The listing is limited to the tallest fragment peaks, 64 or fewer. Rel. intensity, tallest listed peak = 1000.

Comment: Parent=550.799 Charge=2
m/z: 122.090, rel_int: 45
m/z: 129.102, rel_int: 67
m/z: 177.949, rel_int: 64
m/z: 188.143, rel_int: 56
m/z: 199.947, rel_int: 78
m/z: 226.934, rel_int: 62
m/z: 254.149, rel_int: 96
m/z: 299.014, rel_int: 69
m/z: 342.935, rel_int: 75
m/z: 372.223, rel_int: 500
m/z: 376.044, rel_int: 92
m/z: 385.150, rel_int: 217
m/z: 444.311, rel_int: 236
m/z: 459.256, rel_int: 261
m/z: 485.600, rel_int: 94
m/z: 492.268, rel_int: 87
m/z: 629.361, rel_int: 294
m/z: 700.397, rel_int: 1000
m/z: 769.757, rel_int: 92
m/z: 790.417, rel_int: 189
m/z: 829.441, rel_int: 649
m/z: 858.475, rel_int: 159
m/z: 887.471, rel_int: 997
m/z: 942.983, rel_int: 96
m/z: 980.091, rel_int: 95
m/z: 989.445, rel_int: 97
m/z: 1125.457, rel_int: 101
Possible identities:
  ASIEAAVSPQK - 0.99
Theoretical neutral mass: 1099.5873 Da
Bonds covered: 5 of 10
Residues whose order the peaks leave open: A1-I3, A6-V7, P9-K11
Marked peaks:
m/z: 122.090, rel_int: 45, assignment: unknown
m/z: 129.102, rel_int: 67, assignment: y1-18
m/z: 177.949, rel_int: 64, assignment: unknown
m/z: 188.143, rel_int: 56, assignment: unknown
m/z: 199.947, rel_int: 78, assignment: unknown
m/z: 226.934, rel_int: 62, assignment: unknown
m/z: 254.149, rel_int: 96, assignment: b3-18
m/z: 299.014, rel_int: 69, assignment: unknown
m/z: 342.935, rel_int: 75, assignment: unknown
m/z: 372.223, rel_int: 500, assignment: y3
m/z: 376.044, rel_int: 92, assignment: unknown
m/z: 385.150, rel_int: 217, assignment: unknown
m/z: 444.311, rel_int: 236, assignment: unknown
m/z: 459.256, rel_int: 261, assignment: y4
m/z: 485.600, rel_int: 94, assignment: unknown
m/z: 492.268, rel_int: 87, assignment: unknown
m/z: 629.361, rel_int: 294, assignment: y6
m/z: 700.397, rel_int: 1000, assignment: y7
m/z: 769.757, rel_int: 92, assignment: unknown
m/z: 790.417, rel_int: 189, assignment: unknown
m/z: 829.441, rel_int: 649, assignment: y8
m/z: 858.475, rel_int: 159, assignment: unknown
m/z: 887.471, rel_int: 997, assignment: unknown
m/z: 942.983, rel_int: 96, assignment: unknown
m/z: 980.091, rel_int: 95, assignment: unknown
m/z: 989.445, rel_int: 97, assignment: unknown
m/z: 1125.457, rel_int: 101, assignment: unknown

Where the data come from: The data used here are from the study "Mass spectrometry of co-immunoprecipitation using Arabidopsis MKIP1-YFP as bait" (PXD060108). Origin (species): Arabidopsis thaliana. Conditions of this sample: strain: Col-0; extract: anti-YFP co-immunoprecipitate. The digest was prepared with trypsin. Acquisition instrument: Q Exactive. These are deconvoluted peaks, so an ion of higher charge, the precursor included, can appear at its 1+ m/z.